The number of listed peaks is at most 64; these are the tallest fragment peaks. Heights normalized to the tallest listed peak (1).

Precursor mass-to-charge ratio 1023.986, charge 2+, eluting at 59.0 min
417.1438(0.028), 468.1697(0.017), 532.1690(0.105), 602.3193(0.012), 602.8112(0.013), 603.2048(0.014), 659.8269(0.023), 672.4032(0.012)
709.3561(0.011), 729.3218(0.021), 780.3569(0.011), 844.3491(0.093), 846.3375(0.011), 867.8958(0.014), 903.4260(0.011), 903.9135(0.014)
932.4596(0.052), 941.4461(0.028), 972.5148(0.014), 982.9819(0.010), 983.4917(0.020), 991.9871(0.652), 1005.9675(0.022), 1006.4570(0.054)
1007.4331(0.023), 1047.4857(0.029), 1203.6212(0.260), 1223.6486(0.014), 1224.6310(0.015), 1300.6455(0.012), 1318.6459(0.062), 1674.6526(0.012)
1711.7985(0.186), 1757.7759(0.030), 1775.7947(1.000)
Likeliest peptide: GALAPGM[+15.9949]DDGIGGAASFRDPR, 0.75; or GALAP[+15.9949]GMDDGIGGAASFRDPR, 0.15
Neutral mass: 2045.957 Da
Fragment assignments, taking the likeliest candidate: 1203.6212 [y12], 602.3193 [y12^2], 1318.6459 [y13], 659.8269 [y13^2], 867.8958 [y17^2], 729.3218 [b8], 844.3491 [b9], 1775.7947 [b19], 1300.6455 [y13-H2O], 1711.7985 [b19-CH4SO], 1757.7759 [b19-H2O], 991.9871 [prec-CH4SO^2], 417.1438 [int. PGM[+15.9949]D], 532.1690 [int. PGM[+15.9949]DD]

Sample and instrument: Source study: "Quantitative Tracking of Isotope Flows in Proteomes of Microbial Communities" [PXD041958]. Cleavage enzyme: trypsin. Acquisition details: instrument LTQ Orbitrap Velos, fragmentation CID.